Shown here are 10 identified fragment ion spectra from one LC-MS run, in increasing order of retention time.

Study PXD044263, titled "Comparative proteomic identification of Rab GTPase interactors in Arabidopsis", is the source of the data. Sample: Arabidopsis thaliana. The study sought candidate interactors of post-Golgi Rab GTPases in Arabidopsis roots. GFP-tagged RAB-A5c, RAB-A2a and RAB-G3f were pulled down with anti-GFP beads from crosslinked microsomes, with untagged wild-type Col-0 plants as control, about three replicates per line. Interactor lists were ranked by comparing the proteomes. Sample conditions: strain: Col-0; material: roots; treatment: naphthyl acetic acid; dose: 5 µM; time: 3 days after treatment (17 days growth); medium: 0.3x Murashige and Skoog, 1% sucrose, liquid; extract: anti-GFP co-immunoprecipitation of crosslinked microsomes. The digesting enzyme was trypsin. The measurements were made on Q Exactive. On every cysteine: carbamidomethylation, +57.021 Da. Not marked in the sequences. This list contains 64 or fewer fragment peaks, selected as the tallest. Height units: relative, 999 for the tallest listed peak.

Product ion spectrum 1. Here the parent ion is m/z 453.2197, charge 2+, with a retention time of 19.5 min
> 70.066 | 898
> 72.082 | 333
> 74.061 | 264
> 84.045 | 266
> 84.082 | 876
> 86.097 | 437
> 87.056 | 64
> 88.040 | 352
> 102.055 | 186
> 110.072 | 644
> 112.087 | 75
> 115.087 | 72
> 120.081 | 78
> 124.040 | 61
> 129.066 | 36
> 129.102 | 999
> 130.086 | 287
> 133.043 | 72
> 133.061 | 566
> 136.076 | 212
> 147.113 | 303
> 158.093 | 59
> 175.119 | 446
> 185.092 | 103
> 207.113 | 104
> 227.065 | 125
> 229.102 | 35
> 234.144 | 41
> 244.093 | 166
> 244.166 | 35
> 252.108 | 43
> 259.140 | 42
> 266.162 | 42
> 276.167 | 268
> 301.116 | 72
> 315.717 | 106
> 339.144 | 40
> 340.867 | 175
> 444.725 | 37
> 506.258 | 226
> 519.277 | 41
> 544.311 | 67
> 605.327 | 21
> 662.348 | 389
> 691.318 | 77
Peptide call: DQGVTETR
Match probability: 99%
Competing matches: none in contention
Ions assigned:
> 70.066 | 898 = unknown
> 72.082 | 333 = immonium V
> 74.061 | 264 = immonium T
> 84.045 | 266 = immonium E-H2O
> 84.082 | 876 = unknown
> 86.097 | 437 = unknown
> 87.056 | 64 = unknown
> 88.040 | 352 = a1
> 102.055 | 186 = immonium E
> 110.072 | 644 = unknown
> 112.087 | 75 = immonium R-NH3
> 115.087 | 72 = unknown
> 120.081 | 78 = unknown
> 124.040 | 61 = unknown
> 129.066 | 36 = unknown
> 129.102 | 999 = unknown
> 130.086 | 287 = unknown
> 133.043 | 72 = unknown
> 133.061 | 566 = unknown
> 136.076 | 212 = unknown
> 147.113 | 303 = unknown
> 158.093 | 59 = y1-NH3
> 175.119 | 446 = y1
> 185.092 | 103 = unknown
> 207.113 | 104 = unknown
> 227.065 | 125 = b2-NH3
> 229.102 | 35 = unknown
> 234.144 | 41 = unknown
> 244.093 | 166 = b2
> 244.166 | 35 = unknown
> 252.108 | 43 = unknown
> 259.140 | 42 = y2-NH3
> 266.162 | 42 = unknown
> 276.167 | 268 = y2
> 301.116 | 72 = b3
> 315.717 | 106 = unknown
> 339.144 | 40 = unknown
> 340.867 | 175 = unknown
> 444.725 | 37 = unknown
> 506.258 | 226 = y4
> 519.277 | 41 = unknown
> 544.311 | 67 = unknown
> 605.327 | 21 = y5
> 662.348 | 389 = y6
> 691.318 | 77 = unknown

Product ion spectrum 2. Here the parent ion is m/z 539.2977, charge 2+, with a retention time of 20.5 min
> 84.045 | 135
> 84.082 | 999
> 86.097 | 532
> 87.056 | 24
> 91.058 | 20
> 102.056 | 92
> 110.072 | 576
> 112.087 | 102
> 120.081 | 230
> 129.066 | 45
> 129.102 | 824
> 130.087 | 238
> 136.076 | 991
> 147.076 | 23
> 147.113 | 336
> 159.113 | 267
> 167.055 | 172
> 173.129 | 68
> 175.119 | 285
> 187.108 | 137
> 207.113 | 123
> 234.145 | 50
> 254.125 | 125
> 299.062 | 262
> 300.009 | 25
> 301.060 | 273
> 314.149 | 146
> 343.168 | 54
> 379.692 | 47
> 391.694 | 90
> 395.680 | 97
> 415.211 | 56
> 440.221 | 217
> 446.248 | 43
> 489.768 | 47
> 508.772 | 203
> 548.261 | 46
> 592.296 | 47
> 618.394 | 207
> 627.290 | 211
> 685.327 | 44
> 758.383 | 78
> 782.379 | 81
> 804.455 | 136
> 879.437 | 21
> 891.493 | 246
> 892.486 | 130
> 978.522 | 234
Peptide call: VSSGETTLRK
Match probability: 99%
Competing matches: none in contention
Ions assigned:
> 84.045 | 135 = immonium E-H2O
> 84.082 | 999 = immonium K-NH3
> 86.097 | 532 = immonium L/I
> 87.056 | 24 = unknown
> 91.058 | 20 = unknown
> 102.056 | 92 = immonium E
> 110.072 | 576 = unknown
> 112.087 | 102 = immonium R-NH3
> 120.081 | 230 = unknown
> 129.066 | 45 = unknown
> 129.102 | 824 = y1-H2O
> 130.087 | 238 = y1-NH3
> 136.076 | 991 = unknown
> 147.076 | 23 = unknown
> 147.113 | 336 = y1
> 159.113 | 267 = a2
> 167.055 | 172 = unknown
> 173.129 | 68 = unknown
> 175.119 | 285 = unknown
> 187.108 | 137 = b2
> 207.113 | 123 = unknown
> 234.145 | 50 = unknown
> 254.125 | 125 = unknown
> 299.062 | 262 = unknown
> 300.009 | 25 = unknown
> 301.060 | 273 = unknown
> 314.149 | 146 = unknown
> 343.168 | 54 = unknown
> 379.692 | 47 = unknown
> 391.694 | 90 = unknown
> 395.680 | 97 = unknown
> 415.211 | 56 = unknown
> 440.221 | 217 = unknown
> 446.248 | 43 = y8(2+)
> 489.768 | 47 = y9(2+)
> 508.772 | 203 = unknown
> 548.261 | 46 = unknown
> 592.296 | 47 = unknown
> 618.394 | 207 = y5
> 627.290 | 211 = unknown
> 685.327 | 44 = unknown
> 758.383 | 78 = unknown
> 782.379 | 81 = unknown
> 804.455 | 136 = y7
> 879.437 | 21 = unknown
> 891.493 | 246 = y8
> 892.486 | 130 = unknown
> 978.522 | 234 = y9

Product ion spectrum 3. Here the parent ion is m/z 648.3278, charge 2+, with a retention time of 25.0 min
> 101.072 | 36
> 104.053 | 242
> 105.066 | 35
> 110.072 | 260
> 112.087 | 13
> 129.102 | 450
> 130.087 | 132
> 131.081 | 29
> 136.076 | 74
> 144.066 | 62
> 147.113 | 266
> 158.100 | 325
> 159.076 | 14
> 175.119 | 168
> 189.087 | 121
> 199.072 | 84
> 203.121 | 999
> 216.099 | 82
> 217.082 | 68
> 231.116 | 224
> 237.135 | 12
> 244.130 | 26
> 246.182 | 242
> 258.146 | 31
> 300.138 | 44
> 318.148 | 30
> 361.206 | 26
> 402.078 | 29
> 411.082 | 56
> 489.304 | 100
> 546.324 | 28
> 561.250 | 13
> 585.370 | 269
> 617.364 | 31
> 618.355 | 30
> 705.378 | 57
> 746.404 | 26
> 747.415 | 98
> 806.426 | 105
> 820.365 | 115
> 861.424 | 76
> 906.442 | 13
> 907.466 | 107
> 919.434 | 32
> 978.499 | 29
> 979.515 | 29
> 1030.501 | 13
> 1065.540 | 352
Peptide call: MVSATTSEKDVK
Match probability: 99%
Competing matches: none in contention
Ions assigned:
> 101.072 | 36 = unknown
> 104.053 | 242 = immonium M
> 105.066 | 35 = unknown
> 110.072 | 260 = unknown
> 112.087 | 13 = unknown
> 129.102 | 450 = y1-H2O
> 130.087 | 132 = y1-NH3
> 131.081 | 29 = internal SA-CO
> 136.076 | 74 = unknown
> 144.066 | 62 = unknown
> 147.113 | 266 = y1
> 158.100 | 325 = unknown
> 159.076 | 14 = internal SA
> 175.119 | 168 = unknown
> 189.087 | 121 = internal TS
> 199.072 | 84 = internal SE-H2O
> 203.121 | 999 = a2
> 216.099 | 82 = unknown
> 217.082 | 68 = internal SE
> 231.116 | 224 = b2
> 237.135 | 12 = unknown
> 244.130 | 26 = internal KD
> 246.182 | 242 = y2
> 258.146 | 31 = internal EK
> 300.138 | 44 = b3-H2O
> 318.148 | 30 = b3
> 361.206 | 26 = y3
> 402.078 | 29 = unknown
> 411.082 | 56 = unknown
> 489.304 | 100 = y4
> 546.324 | 28 = unknown
> 561.250 | 13 = unknown
> 585.370 | 269 = unknown
> 617.364 | 31 = unknown
> 618.355 | 30 = unknown
> 705.378 | 57 = y6
> 746.404 | 26 = unknown
> 747.415 | 98 = unknown
> 806.426 | 105 = y7
> 820.365 | 115 = unknown
> 861.424 | 76 = unknown
> 906.442 | 13 = unknown
> 907.466 | 107 = y8
> 919.434 | 32 = unknown
> 978.499 | 29 = unknown
> 979.515 | 29 = unknown
> 1030.501 | 13 = unknown
> 1065.540 | 352 = y10

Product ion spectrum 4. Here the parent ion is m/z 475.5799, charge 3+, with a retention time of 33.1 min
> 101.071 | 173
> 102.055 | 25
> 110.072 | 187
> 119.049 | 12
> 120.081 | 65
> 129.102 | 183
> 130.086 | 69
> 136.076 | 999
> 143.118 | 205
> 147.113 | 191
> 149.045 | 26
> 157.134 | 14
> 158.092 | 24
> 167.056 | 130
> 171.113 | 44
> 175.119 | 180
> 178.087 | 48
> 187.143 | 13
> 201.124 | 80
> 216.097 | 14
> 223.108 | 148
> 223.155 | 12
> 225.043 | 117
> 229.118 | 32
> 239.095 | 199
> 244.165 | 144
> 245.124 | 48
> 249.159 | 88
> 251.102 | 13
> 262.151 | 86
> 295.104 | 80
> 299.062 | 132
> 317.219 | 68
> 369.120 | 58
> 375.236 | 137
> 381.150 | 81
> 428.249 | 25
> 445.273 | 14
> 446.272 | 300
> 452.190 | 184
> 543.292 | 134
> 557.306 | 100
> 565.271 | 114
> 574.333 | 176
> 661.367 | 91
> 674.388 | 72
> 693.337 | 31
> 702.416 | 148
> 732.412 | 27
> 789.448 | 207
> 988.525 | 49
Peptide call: NEHALQASQALSR
Match probability: 99%
Competing matches: none in contention
Ions assigned:
> 101.071 | 173 = immonium Q
> 102.055 | 25 = immonium E
> 110.072 | 187 = immonium H
> 119.049 | 12 = unknown
> 120.081 | 65 = unknown
> 129.102 | 183 = unknown
> 130.086 | 69 = unknown
> 136.076 | 999 = unknown
> 143.118 | 205 = unknown
> 147.113 | 191 = unknown
> 149.045 | 26 = unknown
> 157.134 | 14 = unknown
> 158.092 | 24 = y1-NH3
> 167.056 | 130 = unknown
> 171.113 | 44 = unknown
> 175.119 | 180 = y1
> 178.087 | 48 = unknown
> 187.143 | 13 = unknown
> 201.124 | 80 = unknown
> 216.097 | 14 = a2
> 223.108 | 148 = unknown
> 223.155 | 12 = unknown
> 225.043 | 117 = unknown
> 229.118 | 32 = unknown
> 239.095 | 199 = unknown
> 244.165 | 144 = unknown
> 245.124 | 48 = y2-NH3
> 249.159 | 88 = unknown
> 251.102 | 13 = unknown
> 262.151 | 86 = y2
> 295.104 | 80 = unknown
> 299.062 | 132 = unknown
> 317.219 | 68 = unknown
> 369.120 | 58 = unknown
> 375.236 | 137 = y3
> 381.150 | 81 = b3
> 428.249 | 25 = unknown
> 445.273 | 14 = unknown
> 446.272 | 300 = y4
> 452.190 | 184 = b4
> 543.292 | 134 = unknown
> 557.306 | 100 = y5-NH3
> 565.271 | 114 = b5
> 574.333 | 176 = y5
> 661.367 | 91 = y6
> 674.388 | 72 = unknown
> 693.337 | 31 = b6
> 702.416 | 148 = unknown
> 732.412 | 27 = y7
> 789.448 | 207 = unknown
> 988.525 | 49 = unknown

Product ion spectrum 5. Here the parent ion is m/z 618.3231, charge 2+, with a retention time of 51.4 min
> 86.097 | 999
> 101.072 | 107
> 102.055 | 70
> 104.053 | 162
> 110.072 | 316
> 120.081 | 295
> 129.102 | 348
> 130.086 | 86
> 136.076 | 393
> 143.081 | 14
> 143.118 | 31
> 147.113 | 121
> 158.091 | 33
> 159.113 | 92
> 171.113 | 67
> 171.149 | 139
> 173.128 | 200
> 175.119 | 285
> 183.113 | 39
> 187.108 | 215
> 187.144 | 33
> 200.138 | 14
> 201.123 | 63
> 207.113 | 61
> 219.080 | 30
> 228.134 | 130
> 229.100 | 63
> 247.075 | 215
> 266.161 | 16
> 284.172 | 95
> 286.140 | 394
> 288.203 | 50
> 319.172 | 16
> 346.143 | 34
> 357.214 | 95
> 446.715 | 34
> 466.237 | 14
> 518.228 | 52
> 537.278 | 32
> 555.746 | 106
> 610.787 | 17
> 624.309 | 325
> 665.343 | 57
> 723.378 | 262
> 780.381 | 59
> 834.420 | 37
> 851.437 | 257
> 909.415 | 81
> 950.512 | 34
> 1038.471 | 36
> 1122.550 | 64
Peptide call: IGDVQVSAFGSR
Match probability: 99%
Competing matches: none in contention
Ions assigned:
> 86.097 | 999 = immonium L/I
> 101.072 | 107 = immonium Q
> 102.055 | 70 = unknown
> 104.053 | 162 = unknown
> 110.072 | 316 = unknown
> 120.081 | 295 = immonium F
> 129.102 | 348 = unknown
> 130.086 | 86 = unknown
> 136.076 | 393 = unknown
> 143.081 | 14 = unknown
> 143.118 | 31 = a2
> 147.113 | 121 = unknown
> 158.091 | 33 = y1-NH3
> 159.113 | 92 = internal VS-CO
> 171.113 | 67 = b2
> 171.149 | 139 = unknown
> 173.128 | 200 = unknown
> 175.119 | 285 = y1
> 183.113 | 39 = unknown
> 187.108 | 215 = internal VS
> 187.144 | 33 = unknown
> 200.138 | 14 = internal VQ-CO
> 201.123 | 63 = unknown
> 207.113 | 61 = unknown
> 219.080 | 30 = unknown
> 228.134 | 130 = internal VQ
> 229.100 | 63 = unknown
> 247.075 | 215 = unknown
> 266.161 | 16 = unknown
> 284.172 | 95 = unknown
> 286.140 | 394 = b3
> 288.203 | 50 = unknown
> 319.172 | 16 = y3
> 346.143 | 34 = unknown
> 357.214 | 95 = unknown
> 446.715 | 34 = unknown
> 466.237 | 14 = y4
> 518.228 | 52 = unknown
> 537.278 | 32 = y5
> 555.746 | 106 = unknown
> 610.787 | 17 = unknown
> 624.309 | 325 = y6
> 665.343 | 57 = unknown
> 723.378 | 262 = y7
> 780.381 | 59 = unknown
> 834.420 | 37 = y8-NH3
> 851.437 | 257 = y8
> 909.415 | 81 = unknown
> 950.512 | 34 = y9
> 1038.471 | 36 = unknown
> 1122.550 | 64 = y11

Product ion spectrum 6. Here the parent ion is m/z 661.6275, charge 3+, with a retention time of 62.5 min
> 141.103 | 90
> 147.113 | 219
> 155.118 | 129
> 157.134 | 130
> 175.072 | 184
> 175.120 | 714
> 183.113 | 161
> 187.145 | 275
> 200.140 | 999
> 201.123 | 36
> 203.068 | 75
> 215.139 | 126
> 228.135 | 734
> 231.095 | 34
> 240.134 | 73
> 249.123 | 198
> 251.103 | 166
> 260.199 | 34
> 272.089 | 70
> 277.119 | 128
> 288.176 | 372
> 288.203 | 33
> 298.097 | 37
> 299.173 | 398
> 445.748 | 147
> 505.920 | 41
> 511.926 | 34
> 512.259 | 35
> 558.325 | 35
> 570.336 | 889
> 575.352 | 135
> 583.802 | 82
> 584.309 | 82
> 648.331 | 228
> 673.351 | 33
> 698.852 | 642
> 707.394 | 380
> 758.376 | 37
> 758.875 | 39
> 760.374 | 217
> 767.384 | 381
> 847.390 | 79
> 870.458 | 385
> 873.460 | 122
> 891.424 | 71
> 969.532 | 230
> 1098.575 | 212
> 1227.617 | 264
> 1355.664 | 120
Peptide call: DSSCHTEFEISDMLRR
Match probability: 99%
Competing matches: none in contention
Ions assigned:
> 141.103 | 90 = unknown
> 147.113 | 219 = unknown
> 155.118 | 129 = unknown
> 157.134 | 130 = unknown
> 175.072 | 184 = a2
> 175.120 | 714 = y1
> 183.113 | 161 = unknown
> 187.145 | 275 = unknown
> 200.140 | 999 = unknown
> 201.123 | 36 = unknown
> 203.068 | 75 = b2
> 215.139 | 126 = unknown
> 228.135 | 734 = unknown
> 231.095 | 34 = unknown
> 240.134 | 73 = unknown
> 249.123 | 198 = unknown
> 251.103 | 166 = unknown
> 260.199 | 34 = unknown
> 272.089 | 70 = b3-H2O
> 277.119 | 128 = unknown
> 288.176 | 372 = y4(2+)
> 288.203 | 33 = unknown
> 298.097 | 37 = unknown
> 299.173 | 398 = unknown
> 445.748 | 147 = y7(2+)
> 505.920 | 41 = unknown
> 511.926 | 34 = unknown
> 512.259 | 35 = unknown
> 558.325 | 35 = y4-NH3
> 570.336 | 889 = unknown
> 575.352 | 135 = y4
> 583.802 | 82 = y9(2+)
> 584.309 | 82 = unknown
> 648.331 | 228 = y10(2+)
> 673.351 | 33 = y5-NH3
> 698.852 | 642 = y11(2+)
> 707.394 | 380 = unknown
> 758.376 | 37 = y12-H2O(2+)
> 758.875 | 39 = y12-NH3(2+)
> 760.374 | 217 = y6-NH3
> 767.384 | 381 = y12(2+)
> 847.390 | 79 = y13(2+)
> 870.458 | 385 = unknown
> 873.460 | 122 = y7-NH3
> 891.424 | 71 = unknown
> 969.532 | 230 = unknown
> 1098.575 | 212 = unknown
> 1227.617 | 264 = unknown
> 1355.664 | 120 = unknown
Likely interfering peptide: NIAIGGVQEEVYHPNALR, charge 3, m/z 660.68; its peaks: 228.135 [b2], 288.203 [y2], 299.173 [b3], 570.336 [y5], 707.394 [y6], 870.458 [y7], 969.532 [y8], 1098.575 [y9], 1227.617 [y10]

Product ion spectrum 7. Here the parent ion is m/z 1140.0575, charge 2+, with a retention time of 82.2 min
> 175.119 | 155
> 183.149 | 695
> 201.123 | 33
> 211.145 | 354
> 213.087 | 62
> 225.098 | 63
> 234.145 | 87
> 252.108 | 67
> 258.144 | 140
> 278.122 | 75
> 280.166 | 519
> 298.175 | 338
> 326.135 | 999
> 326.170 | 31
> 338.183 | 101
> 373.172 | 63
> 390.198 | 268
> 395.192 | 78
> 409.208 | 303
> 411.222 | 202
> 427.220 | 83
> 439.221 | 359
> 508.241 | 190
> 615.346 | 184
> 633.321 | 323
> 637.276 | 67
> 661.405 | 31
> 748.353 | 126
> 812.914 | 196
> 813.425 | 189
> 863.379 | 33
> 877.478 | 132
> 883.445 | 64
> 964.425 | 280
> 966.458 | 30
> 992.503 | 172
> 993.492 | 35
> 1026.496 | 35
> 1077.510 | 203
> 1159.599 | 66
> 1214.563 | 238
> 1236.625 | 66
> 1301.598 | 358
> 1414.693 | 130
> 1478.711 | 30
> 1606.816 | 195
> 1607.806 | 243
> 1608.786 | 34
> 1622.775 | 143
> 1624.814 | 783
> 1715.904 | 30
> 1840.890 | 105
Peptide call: [Acetyl]-ADPISEPLLSHLTDDSGVNEK
Match probability: 99%
Competing matches: none in contention
Ions assigned:
> 175.119 | 155 = unknown
> 183.149 | 695 = internal PI-CO
> 201.123 | 33 = internal IS
> 211.145 | 354 = internal PI
> 213.087 | 62 = internal DP
> 225.098 | 63 = internal SH
> 234.145 | 87 = unknown
> 252.108 | 67 = unknown
> 258.144 | 140 = y2-H2O
> 278.122 | 75 = unknown
> 280.166 | 519 = internal PIS-H2O
> 298.175 | 338 = internal PIS
> 326.135 | 999 = b3
> 326.170 | 31 = internal DPI
> 338.183 | 101 = internal LSH
> 373.172 | 63 = y3-NH3
> 390.198 | 268 = y3
> 395.192 | 78 = unknown
> 409.208 | 303 = unknown
> 411.222 | 202 = a4
> 427.220 | 83 = internal PISE
> 439.221 | 359 = b4
> 508.241 | 190 = b5-H2O
> 615.346 | 184 = unknown
> 633.321 | 323 = y6
> 637.276 | 67 = b6-H2O
> 661.405 | 31 = internal PLLSHL
> 748.353 | 126 = y7
> 812.914 | 196 = y15(2+)
> 813.425 | 189 = unknown
> 863.379 | 33 = y8
> 877.478 | 132 = unknown
> 883.445 | 64 = unknown
> 964.425 | 280 = y9
> 966.458 | 30 = unknown
> 992.503 | 172 = unknown
> 993.492 | 35 = b19-H2O(2+)
> 1026.496 | 35 = unknown
> 1077.510 | 203 = y10
> 1159.599 | 66 = unknown
> 1214.563 | 238 = y11
> 1236.625 | 66 = unknown
> 1301.598 | 358 = y12
> 1414.693 | 130 = y13
> 1478.711 | 30 = unknown
> 1606.816 | 195 = y15-H2O
> 1607.806 | 243 = y15-NH3
> 1608.786 | 34 = unknown
> 1622.775 | 143 = unknown
> 1624.814 | 783 = y15
> 1715.904 | 30 = unknown
> 1840.890 | 105 = y17

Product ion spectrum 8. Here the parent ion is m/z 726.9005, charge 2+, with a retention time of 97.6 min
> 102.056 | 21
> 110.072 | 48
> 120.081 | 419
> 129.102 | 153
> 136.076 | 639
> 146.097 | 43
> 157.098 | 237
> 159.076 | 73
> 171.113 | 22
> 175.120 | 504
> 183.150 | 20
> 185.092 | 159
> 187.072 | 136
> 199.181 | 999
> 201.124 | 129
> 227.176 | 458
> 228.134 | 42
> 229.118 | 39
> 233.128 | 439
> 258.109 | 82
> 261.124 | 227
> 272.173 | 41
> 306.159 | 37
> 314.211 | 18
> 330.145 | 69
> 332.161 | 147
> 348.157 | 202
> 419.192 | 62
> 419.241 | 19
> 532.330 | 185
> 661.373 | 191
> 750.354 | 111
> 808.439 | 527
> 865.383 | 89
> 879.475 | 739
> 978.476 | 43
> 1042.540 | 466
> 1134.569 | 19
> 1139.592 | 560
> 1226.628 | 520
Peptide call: LISPYAFELLMR
Match probability: 99%
Competing matches: none in contention
Ions assigned:
> 102.056 | 21 = immonium E
> 110.072 | 48 = unknown
> 120.081 | 419 = immonium F
> 129.102 | 153 = unknown
> 136.076 | 639 = immonium Y
> 146.097 | 43 = unknown
> 157.098 | 237 = internal SP-CO
> 159.076 | 73 = unknown
> 171.113 | 22 = unknown
> 175.120 | 504 = y1
> 183.150 | 20 = unknown
> 185.092 | 159 = internal SP
> 187.072 | 136 = unknown
> 199.181 | 999 = a2
> 201.124 | 129 = internal IS
> 227.176 | 458 = b2
> 228.134 | 42 = unknown
> 229.118 | 39 = unknown
> 233.128 | 439 = internal PY-CO
> 258.109 | 82 = unknown
> 261.124 | 227 = internal PY
> 272.173 | 41 = unknown
> 306.159 | 37 = y2
> 314.211 | 18 = b3
> 330.145 | 69 = internal SPY-H2O
> 332.161 | 147 = internal PYA
> 348.157 | 202 = internal SPY
> 419.192 | 62 = internal SPYA
> 419.241 | 19 = y3
> 532.330 | 185 = y4
> 661.373 | 191 = y5
> 750.354 | 111 = unknown
> 808.439 | 527 = y6
> 865.383 | 89 = unknown
> 879.475 | 739 = y7
> 978.476 | 43 = unknown
> 1042.540 | 466 = y8
> 1134.569 | 19 = unknown
> 1139.592 | 560 = y9
> 1226.628 | 520 = y10

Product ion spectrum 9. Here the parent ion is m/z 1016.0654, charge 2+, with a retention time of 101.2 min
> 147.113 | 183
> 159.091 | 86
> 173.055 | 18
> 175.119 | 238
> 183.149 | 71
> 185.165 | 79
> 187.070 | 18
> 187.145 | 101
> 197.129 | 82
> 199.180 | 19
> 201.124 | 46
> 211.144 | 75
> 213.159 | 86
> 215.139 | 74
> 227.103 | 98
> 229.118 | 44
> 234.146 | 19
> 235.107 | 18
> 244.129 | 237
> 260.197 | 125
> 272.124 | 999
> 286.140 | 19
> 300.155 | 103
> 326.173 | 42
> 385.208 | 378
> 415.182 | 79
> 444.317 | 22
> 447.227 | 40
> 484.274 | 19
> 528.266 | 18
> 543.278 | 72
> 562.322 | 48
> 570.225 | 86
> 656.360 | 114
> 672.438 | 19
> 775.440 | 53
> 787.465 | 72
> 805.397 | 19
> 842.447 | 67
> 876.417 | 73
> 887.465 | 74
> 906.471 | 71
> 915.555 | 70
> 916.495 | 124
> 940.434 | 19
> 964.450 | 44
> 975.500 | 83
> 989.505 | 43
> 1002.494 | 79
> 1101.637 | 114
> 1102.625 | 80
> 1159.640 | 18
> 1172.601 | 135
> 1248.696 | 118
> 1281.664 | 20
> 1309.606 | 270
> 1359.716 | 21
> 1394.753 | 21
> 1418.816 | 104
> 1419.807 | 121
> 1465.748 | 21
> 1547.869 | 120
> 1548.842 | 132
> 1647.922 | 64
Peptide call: DGVLVEGLFWKDVEALIK
Match probability: 99%
Competing matches: none in contention
Ions assigned:
> 147.113 | 183 = y1
> 159.091 | 86 = immonium W
> 173.055 | 18 = b2
> 175.119 | 238 = unknown
> 183.149 | 71 = unknown
> 185.165 | 79 = internal VL-CO
> 187.070 | 18 = internal EG
> 187.145 | 101 = unknown
> 197.129 | 82 = unknown
> 199.180 | 19 = unknown
> 201.124 | 46 = internal VE-CO
> 211.144 | 75 = unknown
> 213.159 | 86 = internal VL
> 215.139 | 74 = unknown
> 227.103 | 98 = unknown
> 229.118 | 44 = internal VE
> 234.146 | 19 = unknown
> 235.107 | 18 = unknown
> 244.129 | 237 = a3
> 260.197 | 125 = y2
> 272.124 | 999 = b3
> 286.140 | 19 = internal VEG
> 300.155 | 103 = internal EGL
> 326.173 | 42 = unknown
> 385.208 | 378 = b4
> 415.182 | 79 = internal DVEA
> 444.317 | 22 = y4
> 447.227 | 40 = internal EGLF
> 484.274 | 19 = b5
> 528.266 | 18 = unknown
> 543.278 | 72 = unknown
> 562.322 | 48 = unknown
> 570.225 | 86 = unknown
> 656.360 | 114 = unknown
> 672.438 | 19 = y6
> 775.440 | 53 = unknown
> 787.465 | 72 = y7
> 805.397 | 19 = unknown
> 842.447 | 67 = unknown
> 876.417 | 73 = unknown
> 887.465 | 74 = unknown
> 906.471 | 71 = unknown
> 915.555 | 70 = y8
> 916.495 | 124 = unknown
> 940.434 | 19 = unknown
> 964.450 | 44 = unknown
> 975.500 | 83 = unknown
> 989.505 | 43 = unknown
> 1002.494 | 79 = unknown
> 1101.637 | 114 = y9
> 1102.625 | 80 = unknown
> 1159.640 | 18 = unknown
> 1172.601 | 135 = unknown
> 1248.696 | 118 = y10
> 1281.664 | 20 = unknown
> 1309.606 | 270 = unknown
> 1359.716 | 21 = b12
> 1394.753 | 21 = unknown
> 1418.816 | 104 = y12
> 1419.807 | 121 = unknown
> 1465.748 | 21 = unknown
> 1547.869 | 120 = y13
> 1548.842 | 132 = unknown
> 1647.922 | 64 = unknown

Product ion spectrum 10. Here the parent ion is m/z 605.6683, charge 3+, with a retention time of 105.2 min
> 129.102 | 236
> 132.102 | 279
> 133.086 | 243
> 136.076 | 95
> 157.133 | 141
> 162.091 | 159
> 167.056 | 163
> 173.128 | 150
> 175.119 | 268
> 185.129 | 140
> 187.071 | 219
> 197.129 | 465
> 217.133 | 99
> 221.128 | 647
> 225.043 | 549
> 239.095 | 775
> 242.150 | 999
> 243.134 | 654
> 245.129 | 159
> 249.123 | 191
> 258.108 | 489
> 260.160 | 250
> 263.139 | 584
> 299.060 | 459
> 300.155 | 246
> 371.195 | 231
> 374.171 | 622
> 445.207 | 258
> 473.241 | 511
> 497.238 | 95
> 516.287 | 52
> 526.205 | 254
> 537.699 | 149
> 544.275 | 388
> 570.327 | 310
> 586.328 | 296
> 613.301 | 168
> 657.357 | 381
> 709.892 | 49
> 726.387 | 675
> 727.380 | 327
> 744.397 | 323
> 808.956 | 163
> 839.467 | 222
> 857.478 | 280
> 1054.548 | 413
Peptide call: APFEVLSLAGSIADALQI
Match probability: 90%
Competing matches: none in contention
Ions assigned:
> 129.102 | 236 = unknown
> 132.102 | 279 = y1
> 133.086 | 243 = unknown
> 136.076 | 95 = unknown
> 157.133 | 141 = unknown
> 162.091 | 159 = unknown
> 167.056 | 163 = unknown
> 173.128 | 150 = unknown
> 175.119 | 268 = unknown
> 185.129 | 140 = unknown
> 187.071 | 219 = unknown
> 197.129 | 465 = unknown
> 217.133 | 99 = unknown
> 221.128 | 647 = unknown
> 225.043 | 549 = unknown
> 239.095 | 775 = unknown
> 242.150 | 999 = y2-H2O
> 243.134 | 654 = y2-NH3
> 245.129 | 159 = unknown
> 249.123 | 191 = unknown
> 258.108 | 489 = internal ADA
> 260.160 | 250 = y2
> 263.139 | 584 = unknown
> 299.060 | 459 = unknown
> 300.155 | 246 = internal IAD
> 371.195 | 231 = internal IADA
> 374.171 | 622 = internal PFE
> 445.207 | 258 = b4
> 473.241 | 511 = internal PFEV
> 497.238 | 95 = unknown
> 516.287 | 52 = unknown
> 526.205 | 254 = unknown
> 537.699 | 149 = unknown
> 544.275 | 388 = b5
> 570.327 | 310 = unknown
> 586.328 | 296 = unknown
> 613.301 | 168 = unknown
> 657.357 | 381 = b6
> 709.892 | 49 = unknown
> 726.387 | 675 = b7-H2O
> 727.380 | 327 = unknown
> 744.397 | 323 = b7
> 808.956 | 163 = unknown
> 839.467 | 222 = b8-H2O
> 857.478 | 280 = b8
> 1054.548 | 413 = b11-H2O